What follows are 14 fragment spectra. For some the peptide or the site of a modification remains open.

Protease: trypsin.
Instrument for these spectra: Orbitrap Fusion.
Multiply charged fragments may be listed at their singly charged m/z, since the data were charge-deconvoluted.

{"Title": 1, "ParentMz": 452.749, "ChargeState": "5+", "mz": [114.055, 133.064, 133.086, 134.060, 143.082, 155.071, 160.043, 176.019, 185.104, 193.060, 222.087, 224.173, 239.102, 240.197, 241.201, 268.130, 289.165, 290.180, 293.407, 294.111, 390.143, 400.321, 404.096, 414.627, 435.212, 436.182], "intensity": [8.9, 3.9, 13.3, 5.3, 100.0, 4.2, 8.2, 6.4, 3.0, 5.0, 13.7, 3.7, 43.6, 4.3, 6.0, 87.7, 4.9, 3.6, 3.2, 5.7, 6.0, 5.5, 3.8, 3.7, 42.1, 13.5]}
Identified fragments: -
Top hit: no confident match
Measured neutral mass: 2258.709 Da

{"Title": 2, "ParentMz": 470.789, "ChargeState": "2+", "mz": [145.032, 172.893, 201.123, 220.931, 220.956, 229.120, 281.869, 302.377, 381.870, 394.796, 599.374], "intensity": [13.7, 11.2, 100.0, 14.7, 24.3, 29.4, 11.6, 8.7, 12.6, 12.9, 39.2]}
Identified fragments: 201.123 [a2], 599.374 [y5], 229.120 [b2]
Top hit: VELILEPK
Confidence in the match: tentative, 45%
Measured neutral mass: 939.563 Da

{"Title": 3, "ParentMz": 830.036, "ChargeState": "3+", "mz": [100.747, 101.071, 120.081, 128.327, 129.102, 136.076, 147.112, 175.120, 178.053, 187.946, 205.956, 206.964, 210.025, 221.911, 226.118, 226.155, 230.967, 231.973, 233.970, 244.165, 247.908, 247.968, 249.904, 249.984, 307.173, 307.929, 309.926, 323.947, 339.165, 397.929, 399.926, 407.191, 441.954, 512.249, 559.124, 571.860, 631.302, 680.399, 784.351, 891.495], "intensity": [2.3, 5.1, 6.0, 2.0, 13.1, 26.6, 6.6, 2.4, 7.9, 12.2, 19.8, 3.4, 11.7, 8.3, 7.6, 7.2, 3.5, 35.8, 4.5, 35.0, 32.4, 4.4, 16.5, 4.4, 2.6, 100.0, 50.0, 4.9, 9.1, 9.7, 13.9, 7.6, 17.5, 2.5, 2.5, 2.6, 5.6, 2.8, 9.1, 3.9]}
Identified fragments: -
Top hit: unassigned
Measured neutral mass: 2487.086 Da

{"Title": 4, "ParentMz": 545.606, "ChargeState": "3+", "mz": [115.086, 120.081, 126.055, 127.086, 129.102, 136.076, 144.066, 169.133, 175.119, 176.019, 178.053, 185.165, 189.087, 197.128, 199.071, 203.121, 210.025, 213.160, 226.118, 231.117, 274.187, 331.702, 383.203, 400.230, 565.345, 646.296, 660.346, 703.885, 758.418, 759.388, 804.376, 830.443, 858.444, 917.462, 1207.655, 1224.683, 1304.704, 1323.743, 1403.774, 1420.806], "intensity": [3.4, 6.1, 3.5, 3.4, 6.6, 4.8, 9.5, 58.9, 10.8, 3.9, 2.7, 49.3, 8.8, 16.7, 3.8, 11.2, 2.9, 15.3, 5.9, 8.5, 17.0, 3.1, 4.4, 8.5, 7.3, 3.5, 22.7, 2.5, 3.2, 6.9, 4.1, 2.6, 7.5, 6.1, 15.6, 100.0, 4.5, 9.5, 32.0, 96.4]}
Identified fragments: 274.187 [y2], 175.119 [y1], 189.087 [a2], 120.081 [immonium F], 917.462 [y8], 804.376 [y7], 199.071 [b2-18]
Top hit: DTGPTFVIDDKGDVR
Confidence in the match: fair, 75%
Measured neutral mass: 1633.796 Da

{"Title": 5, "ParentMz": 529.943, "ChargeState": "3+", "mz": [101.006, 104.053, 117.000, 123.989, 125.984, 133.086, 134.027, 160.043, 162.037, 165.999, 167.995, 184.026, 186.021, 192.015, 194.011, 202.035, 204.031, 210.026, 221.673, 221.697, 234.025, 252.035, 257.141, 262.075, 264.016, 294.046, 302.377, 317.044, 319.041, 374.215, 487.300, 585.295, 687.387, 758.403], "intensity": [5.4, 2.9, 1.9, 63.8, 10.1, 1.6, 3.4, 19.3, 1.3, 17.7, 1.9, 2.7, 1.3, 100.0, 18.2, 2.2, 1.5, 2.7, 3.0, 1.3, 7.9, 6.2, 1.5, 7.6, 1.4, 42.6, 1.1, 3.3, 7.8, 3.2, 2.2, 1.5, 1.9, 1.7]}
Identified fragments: 374.215 [y4], 104.053 [immonium M], 487.300 [y5], 687.387 [y7], 758.403 [y8]
Top hit: SGMLAADAIAEALAAGR
Confidence in the match: good, 90%
Measured neutral mass: 1586.807 Da

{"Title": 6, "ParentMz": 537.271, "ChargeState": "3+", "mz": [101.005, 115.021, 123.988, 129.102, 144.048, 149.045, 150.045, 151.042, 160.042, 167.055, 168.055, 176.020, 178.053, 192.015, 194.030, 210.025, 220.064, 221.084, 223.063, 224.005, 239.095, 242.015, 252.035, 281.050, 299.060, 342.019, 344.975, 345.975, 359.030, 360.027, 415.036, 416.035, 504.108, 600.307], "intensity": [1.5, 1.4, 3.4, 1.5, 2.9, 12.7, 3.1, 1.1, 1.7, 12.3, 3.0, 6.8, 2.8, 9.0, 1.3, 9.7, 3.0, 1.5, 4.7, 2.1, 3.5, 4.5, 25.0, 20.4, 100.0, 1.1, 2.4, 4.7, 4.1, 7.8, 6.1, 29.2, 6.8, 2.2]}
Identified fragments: 600.307 [y5]
Top hit: LRNPEAEEAPVDNR
Confidence in the match: tentative, 55%
Measured neutral mass: 1608.791 Da

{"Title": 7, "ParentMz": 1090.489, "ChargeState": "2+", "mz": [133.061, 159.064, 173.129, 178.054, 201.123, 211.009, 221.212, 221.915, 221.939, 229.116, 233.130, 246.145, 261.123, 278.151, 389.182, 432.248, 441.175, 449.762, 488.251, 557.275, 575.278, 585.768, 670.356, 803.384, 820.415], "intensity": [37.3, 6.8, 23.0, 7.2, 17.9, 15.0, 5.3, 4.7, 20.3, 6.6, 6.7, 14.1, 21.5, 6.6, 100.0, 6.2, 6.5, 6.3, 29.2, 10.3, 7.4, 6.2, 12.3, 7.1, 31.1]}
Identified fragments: -
Top hit: no reliable match
Measured neutral mass: 2178.963 Da

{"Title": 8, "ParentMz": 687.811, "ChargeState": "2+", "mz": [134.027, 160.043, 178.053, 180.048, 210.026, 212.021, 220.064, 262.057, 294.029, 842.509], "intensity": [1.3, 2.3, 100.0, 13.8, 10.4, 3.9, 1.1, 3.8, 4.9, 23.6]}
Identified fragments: -
Top hit: not identified
Measured neutral mass: 1373.607 Da

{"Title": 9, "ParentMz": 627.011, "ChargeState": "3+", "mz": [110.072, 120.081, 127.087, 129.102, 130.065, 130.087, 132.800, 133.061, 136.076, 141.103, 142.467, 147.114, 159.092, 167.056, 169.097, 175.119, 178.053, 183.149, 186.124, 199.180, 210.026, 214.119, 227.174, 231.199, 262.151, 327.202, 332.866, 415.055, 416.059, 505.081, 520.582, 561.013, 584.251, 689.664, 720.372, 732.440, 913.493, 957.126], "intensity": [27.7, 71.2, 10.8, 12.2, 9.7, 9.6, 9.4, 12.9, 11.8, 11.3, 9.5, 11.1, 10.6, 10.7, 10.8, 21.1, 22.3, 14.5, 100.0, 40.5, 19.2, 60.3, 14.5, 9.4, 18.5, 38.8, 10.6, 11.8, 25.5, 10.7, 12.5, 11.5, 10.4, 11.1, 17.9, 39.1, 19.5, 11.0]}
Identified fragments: 186.124 [a2], 120.081 [immonium F], 214.119 [b2], 199.180 [int. LL-28], 732.440 [y6], 327.202 [b3], 110.072 [immonium H], 175.119 [y1], 262.151 [y2], 720.372 [y13^2+], 227.174 [int. LL]
Top hit: NVLLVGQGNDHPLLFSR
Confidence in the match: good, 90%
Measured neutral mass: 1878.011 Da

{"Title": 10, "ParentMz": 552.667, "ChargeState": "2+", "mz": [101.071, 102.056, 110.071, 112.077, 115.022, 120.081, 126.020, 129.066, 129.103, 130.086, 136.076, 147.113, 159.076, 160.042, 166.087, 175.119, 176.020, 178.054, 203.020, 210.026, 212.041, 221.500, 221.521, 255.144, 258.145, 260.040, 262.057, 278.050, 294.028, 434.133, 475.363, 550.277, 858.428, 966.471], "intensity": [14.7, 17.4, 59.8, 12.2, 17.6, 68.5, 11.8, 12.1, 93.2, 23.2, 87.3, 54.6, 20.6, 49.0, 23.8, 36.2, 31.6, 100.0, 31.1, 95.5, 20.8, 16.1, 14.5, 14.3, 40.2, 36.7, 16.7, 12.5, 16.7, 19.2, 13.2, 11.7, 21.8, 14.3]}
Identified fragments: -
Top hit: no confident match
Measured neutral mass: 1103.319 Da

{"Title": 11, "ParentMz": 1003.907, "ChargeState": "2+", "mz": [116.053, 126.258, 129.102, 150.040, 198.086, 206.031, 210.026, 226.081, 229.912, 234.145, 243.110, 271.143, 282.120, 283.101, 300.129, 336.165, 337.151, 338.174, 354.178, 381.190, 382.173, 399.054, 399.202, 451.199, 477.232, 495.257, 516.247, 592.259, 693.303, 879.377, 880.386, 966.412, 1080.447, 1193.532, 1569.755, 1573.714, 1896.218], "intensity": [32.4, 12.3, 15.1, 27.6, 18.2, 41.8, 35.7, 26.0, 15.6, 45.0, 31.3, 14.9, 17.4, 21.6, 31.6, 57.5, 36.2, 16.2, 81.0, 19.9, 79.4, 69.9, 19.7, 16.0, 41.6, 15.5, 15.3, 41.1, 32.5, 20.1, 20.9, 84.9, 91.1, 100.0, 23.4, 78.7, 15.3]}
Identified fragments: -
Top hit: unidentified
Measured neutral mass: 2005.799 Da

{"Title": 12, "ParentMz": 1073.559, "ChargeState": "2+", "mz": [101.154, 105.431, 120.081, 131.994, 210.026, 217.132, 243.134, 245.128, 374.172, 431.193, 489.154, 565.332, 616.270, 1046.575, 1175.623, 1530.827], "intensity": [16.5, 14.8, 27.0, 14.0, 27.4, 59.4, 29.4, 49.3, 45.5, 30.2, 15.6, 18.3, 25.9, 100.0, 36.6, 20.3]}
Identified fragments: 1046.575 [y10], 217.132 [int. PF-28], 245.128 [int. PF], 374.172 [int. EPF], 1175.623 [y11], 431.193 [int. PFEG], 243.134 [b2], 120.081 [immonium F], 616.270 [int. PFEGAN], 1530.827 [y15], 565.332 [y5]
Top hit: IEPFEGANIEPAALEFTGIK
Confidence in the match: good, 90%
Measured neutral mass: 2145.103 Da

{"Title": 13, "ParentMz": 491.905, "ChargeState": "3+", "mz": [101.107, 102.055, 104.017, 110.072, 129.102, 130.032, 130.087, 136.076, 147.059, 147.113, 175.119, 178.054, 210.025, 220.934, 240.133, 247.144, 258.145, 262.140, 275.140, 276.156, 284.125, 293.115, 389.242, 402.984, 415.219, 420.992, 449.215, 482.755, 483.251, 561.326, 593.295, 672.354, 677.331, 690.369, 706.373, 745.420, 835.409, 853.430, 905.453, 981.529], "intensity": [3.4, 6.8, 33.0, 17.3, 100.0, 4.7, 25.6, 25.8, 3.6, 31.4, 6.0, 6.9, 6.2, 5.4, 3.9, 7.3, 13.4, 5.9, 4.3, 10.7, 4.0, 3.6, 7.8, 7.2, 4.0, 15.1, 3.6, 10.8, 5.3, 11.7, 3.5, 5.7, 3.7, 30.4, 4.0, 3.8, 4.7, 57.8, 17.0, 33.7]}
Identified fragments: -
Top hit: none found
Measured neutral mass: 1472.693 Da

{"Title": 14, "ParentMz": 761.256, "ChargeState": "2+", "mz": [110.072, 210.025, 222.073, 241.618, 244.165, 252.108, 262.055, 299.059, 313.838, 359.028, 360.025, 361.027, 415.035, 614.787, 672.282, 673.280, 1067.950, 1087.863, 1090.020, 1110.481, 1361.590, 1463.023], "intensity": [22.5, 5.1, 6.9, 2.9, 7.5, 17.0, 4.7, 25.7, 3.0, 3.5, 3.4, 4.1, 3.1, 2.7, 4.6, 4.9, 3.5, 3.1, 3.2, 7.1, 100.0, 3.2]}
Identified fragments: -
Top hit: unidentified
Measured neutral mass: 1520.497 Da